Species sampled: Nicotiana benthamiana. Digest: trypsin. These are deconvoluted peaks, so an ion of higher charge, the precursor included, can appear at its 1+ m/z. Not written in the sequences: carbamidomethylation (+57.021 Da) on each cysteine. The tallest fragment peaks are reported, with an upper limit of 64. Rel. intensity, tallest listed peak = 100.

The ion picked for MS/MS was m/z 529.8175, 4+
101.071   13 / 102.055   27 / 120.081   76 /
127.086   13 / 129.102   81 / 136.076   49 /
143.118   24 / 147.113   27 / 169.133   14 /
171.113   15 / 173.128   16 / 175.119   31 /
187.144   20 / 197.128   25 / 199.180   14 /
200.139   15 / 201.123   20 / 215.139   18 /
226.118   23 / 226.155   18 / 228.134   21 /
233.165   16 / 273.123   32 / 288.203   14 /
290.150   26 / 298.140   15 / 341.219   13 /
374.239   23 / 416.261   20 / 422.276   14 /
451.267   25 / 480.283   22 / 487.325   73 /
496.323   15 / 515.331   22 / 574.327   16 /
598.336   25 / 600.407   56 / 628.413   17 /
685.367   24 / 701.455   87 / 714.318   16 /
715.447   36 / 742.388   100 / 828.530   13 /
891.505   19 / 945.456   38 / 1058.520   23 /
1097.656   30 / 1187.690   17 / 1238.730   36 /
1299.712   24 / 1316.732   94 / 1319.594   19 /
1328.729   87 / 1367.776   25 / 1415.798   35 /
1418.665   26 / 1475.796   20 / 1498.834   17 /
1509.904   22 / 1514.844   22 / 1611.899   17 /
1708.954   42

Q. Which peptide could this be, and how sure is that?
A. KPPVGQGLNKPAEVTLLNIK, probability 99%

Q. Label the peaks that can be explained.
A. 147.113 y1 +K, 374.239 y3 +NI, 487.325 y4 +L, 600.407 y5 +L, 701.455 y6 +T, 1097.656 y10, 1509.904 y14, 226.155 b2 +KP, 422.276 b4 +PV, 891.505 b9, 1187.690 b12 +KPA, 1316.732 b13 +E, 1415.798 b14 +V, 129.102 y1-H2O, 1299.712 b13-NH3, 1498.834 b15-H2O, 298.140 int. PAE, 341.219 int. LLN, 101.071 imm Q, 102.055 imm E